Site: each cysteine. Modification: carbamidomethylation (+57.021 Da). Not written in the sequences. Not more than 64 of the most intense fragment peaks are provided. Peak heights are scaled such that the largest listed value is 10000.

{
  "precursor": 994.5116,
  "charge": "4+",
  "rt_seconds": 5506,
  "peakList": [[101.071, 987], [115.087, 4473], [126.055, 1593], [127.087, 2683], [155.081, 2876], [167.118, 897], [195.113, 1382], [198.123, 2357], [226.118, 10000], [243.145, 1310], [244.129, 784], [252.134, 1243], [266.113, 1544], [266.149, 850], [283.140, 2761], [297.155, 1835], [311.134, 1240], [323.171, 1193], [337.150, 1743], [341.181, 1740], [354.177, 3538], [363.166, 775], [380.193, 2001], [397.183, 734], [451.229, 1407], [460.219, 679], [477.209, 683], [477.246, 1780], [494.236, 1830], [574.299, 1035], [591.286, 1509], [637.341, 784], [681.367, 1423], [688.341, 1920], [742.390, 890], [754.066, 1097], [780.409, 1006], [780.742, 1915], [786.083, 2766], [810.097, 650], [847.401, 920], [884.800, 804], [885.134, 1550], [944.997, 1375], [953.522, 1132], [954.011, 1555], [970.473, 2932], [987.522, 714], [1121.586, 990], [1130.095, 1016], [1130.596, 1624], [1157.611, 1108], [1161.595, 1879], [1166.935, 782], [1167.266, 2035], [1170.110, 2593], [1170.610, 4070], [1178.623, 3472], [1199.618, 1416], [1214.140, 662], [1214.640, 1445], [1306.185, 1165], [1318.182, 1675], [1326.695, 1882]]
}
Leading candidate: PQGPPPPAGGNPQQPQAPPAGQPQGPPRPPQGGRPSRPPQ
Confidence in the match: probable, 90%
Close rivals: none in contention
Mods: none
Chemical formula: C173H268N58O51
Share of listed intensity explained: 74%
Bonds covered: 15 of 39
Interpreted peaks: Imm-Q at 101.071; int. GP-28 at 127.087; int. GP at 155.081; int. PP-28 at 167.118; int. PP at 195.113; a2 at 198.123; b2 at 226.118; y2 at 244.129; int. GPP at 252.134; b3-17 at 266.113; int. PPA at 266.149; b3 at 283.140; int. PQA at 297.155; y3-18 at 323.171; y3 at 341.181; int. PQQ at 354.177; b4-17 at 363.166; b4 at 380.193; int. GNPQ at 397.183; int. PQQP at 451.229; b5-17 at 460.219; b5 at 477.246; int. PPAGGN at 494.236; b6 at 574.299; y12^2 at 637.341; y6 at 681.367; b8 at 742.390; y23^3 at 786.083; y26^3 at 884.800; y26^3 isotope at 885.134; y18-17^2 at 944.997; b11 at 970.473; y22-17^2 at 1121.586; y22^2 at 1130.095; y22^2 isotope at 1130.596; y35^3 at 1166.935; y35^3 isotope at 1167.266; y23-17^2 at 1170.110; y23-17^2 isotope at 1170.610; y23^2 at 1178.623; y24^2 at 1214.140; y24^2 isotope at 1214.640; y26-17^2 at 1318.182; y26^2 at 1326.695

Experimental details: This sample is of Homo sapiens origin. Sample conditions: material: induced sputum supernatant. Frag. method: HCD.